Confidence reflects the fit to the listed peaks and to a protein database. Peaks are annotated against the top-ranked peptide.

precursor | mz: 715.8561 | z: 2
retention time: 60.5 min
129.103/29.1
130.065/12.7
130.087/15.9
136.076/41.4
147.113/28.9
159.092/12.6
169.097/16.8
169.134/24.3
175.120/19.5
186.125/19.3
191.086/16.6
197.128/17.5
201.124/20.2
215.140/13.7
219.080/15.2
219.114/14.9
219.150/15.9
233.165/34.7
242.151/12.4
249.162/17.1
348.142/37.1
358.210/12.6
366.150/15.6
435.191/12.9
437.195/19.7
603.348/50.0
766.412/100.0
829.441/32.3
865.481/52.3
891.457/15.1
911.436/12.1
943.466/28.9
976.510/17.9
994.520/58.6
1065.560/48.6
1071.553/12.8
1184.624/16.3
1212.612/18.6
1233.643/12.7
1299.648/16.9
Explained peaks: 147.11 (y1 +K), 603.35 (y6), 766.41 (y7 +Y), 865.48 (y8 +V), 994.52 (y9 +E), 1065.56 (y10 +A), 219.08 (b2 +MS), 366.15 (b3 +F), 129.10 (y1-H2O), 130.09 (y1-NH3), 358.21 (y3-H2O), 976.51 (y9-H2O), 348.14 (b3-H2O), 191.09 (a2), 219.11 (int FA), 242.15 (int LQ), 435.19 (int SFAE), 136.08 (imm(Y))
Likeliest peptide: MSFAEVYGGLQTK
Confidence: very strong
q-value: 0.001 | Measured neutral mass: 1429.698 Da

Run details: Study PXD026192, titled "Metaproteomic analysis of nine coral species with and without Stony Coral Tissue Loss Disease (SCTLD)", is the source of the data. Experimental condition: organism: Diploria labyrinthiformis; material: coral nubbin (tissue with skeleton). Digest: trypsin. Spectra from Orbitrap Fusion Lumos.